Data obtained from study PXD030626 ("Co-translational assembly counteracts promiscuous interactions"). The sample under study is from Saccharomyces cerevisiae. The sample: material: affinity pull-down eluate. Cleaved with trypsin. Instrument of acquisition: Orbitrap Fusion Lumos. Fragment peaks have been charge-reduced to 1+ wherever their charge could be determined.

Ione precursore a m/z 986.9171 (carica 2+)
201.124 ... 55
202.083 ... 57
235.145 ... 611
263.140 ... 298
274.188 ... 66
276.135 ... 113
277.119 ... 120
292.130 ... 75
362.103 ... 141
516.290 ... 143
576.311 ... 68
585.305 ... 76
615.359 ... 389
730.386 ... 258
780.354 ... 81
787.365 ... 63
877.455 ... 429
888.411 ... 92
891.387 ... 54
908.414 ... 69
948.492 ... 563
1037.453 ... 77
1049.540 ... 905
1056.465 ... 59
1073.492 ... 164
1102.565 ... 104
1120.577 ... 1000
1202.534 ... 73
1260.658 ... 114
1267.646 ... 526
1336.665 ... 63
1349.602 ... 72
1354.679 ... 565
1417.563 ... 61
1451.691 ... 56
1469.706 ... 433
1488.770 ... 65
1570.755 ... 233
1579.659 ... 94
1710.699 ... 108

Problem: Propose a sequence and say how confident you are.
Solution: YVMDDFEGQTSDKYQF (almost certain)

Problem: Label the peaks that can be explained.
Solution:
235.145	a2
263.140	b2
276.135	y2-H2O
277.119	y2-NH3
362.103	int(MDD)
585.305	y4
787.365	y6
888.411	y7
1056.465	y9-NH3
1073.492	y9
1202.534	y10
1349.602	y11
1579.659	y13
1710.699	y14

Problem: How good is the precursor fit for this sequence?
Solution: Calculated m/z: 986.9171; error: 0.0 ppm.

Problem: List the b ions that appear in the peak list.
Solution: b2.